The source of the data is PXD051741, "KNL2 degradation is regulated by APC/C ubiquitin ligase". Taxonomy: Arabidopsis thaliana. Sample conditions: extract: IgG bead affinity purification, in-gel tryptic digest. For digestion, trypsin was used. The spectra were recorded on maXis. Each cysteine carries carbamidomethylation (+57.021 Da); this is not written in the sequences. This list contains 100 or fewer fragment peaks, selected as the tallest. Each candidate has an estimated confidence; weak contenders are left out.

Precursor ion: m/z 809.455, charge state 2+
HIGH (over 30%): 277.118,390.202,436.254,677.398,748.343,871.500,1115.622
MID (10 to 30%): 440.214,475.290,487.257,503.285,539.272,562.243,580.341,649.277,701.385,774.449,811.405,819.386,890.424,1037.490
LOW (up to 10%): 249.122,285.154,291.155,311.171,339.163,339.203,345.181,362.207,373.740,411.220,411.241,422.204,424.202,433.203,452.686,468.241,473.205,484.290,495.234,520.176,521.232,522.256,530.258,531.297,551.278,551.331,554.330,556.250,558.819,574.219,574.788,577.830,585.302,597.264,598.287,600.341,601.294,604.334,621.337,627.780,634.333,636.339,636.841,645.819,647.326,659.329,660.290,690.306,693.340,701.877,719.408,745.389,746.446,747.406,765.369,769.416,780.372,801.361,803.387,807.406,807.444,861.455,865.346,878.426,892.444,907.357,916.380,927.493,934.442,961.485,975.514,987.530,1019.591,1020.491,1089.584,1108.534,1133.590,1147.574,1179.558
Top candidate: FELLPFPPPPPPAAK (99%)
Modifications: none
Calculated mass: 1616.8967 Da
Precursor neutral mass: 1616.895 Da
Order not fixed by the main ion series: F1-E2, P10-K15
Ions assigned:
y9: 871.500
b3: 390.202
y7: 677.398
y9++: 436.254
b2: 277.118
y11: 1115.622
y8: 774.449
b4: 503.285
a4: 475.290
y6: 580.341
y7++: 339.203
a2: 249.122
b6: 747.406
b5: 600.341
a3: 362.207
a6: 719.408